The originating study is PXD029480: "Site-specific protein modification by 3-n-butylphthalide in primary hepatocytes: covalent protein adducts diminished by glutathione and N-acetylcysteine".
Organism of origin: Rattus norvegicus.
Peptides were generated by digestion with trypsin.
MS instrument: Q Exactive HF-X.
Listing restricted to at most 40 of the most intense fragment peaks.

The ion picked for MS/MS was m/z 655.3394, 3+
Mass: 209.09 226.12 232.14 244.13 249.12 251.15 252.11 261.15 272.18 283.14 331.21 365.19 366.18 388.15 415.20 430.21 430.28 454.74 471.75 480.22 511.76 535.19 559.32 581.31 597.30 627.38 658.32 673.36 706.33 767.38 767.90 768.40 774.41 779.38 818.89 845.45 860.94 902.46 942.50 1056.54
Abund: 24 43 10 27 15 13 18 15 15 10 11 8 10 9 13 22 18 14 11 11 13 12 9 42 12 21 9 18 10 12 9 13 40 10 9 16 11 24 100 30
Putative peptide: DKWIDIHNPATNEVVGR
How sure: high, 99%
Modified residues: none
Monoisotopic mass: 1962.9912 Da
Share of listed intensity explained: 71%
Bonds covered: 13 of 16
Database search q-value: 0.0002
Measured neutral mass: 1962.996 Da
Residues whose order the peaks leave open: D1-K2, I4-D5, G16-R17
Marked peaks: b2-H2O at 226.12, y2 at 232.14, b2 at 244.13, internal IH at 251.15, internal HN at 252.11, internal NPA at 283.14, y3 at 331.21, internal IHN at 365.19, internal DIH at 366.18, internal WID at 415.20, b3 at 430.21, y4 at 430.28, b7++ at 454.74, y9++ at 471.75, internal DIHN at 480.22, b8++ at 511.76, y5 at 559.32, y11++ at 597.30, b5 at 658.32, y6 at 673.36, y14++ at 767.90, y14++ isotope at 768.40, y7 at 774.41, y8 at 845.45, y15++ at 860.94, y9 at 942.50, y10 at 1056.54